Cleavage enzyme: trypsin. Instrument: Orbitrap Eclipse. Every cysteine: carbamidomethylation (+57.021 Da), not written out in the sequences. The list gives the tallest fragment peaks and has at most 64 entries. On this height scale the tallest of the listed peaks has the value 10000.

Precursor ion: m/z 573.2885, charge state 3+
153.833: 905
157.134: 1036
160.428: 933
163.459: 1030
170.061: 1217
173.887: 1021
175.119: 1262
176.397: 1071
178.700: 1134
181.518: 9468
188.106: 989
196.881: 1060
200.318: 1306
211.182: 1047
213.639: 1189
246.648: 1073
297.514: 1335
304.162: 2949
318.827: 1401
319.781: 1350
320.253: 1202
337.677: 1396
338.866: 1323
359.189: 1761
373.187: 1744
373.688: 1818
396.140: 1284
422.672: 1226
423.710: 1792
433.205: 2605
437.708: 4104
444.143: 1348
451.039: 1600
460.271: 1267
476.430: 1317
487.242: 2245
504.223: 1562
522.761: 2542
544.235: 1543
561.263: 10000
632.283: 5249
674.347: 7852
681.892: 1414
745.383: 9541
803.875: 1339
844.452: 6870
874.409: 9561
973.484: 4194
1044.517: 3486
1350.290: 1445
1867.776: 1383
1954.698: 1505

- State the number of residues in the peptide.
  The peptide has 14 residues.

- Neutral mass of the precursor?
  Mass (neutral) 1716.844 Da, computed as (m/z − 1.00728) × 3.

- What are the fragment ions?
  175.119 (y(1)), 304.162 (y(2)), 337.677 (y(5)^2), 373.187 (b(6)^2), 433.205 (y(3)), 437.708 (b(7)^2), 487.242 (b(8)^2), 504.223 (b(4)), 522.761 (b(9)^2), 544.235 (y(4)-NH3), 561.263 (y(4)), 632.283 (b(5)), 674.347 (y(5)), 745.383 (y(6)), 844.452 (y(7)), 874.409 (b(7)), 973.484 (b(8)), 1044.517 (b(9))

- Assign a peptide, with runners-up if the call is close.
  SRMEQLEVALQEER (0.99)

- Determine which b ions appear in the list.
  b4, b5, b6, b7, b8 and b9.

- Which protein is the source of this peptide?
  Uncharacterized protein (CHLRE_15g637050v5, A8JEB9), residues 90 to 103.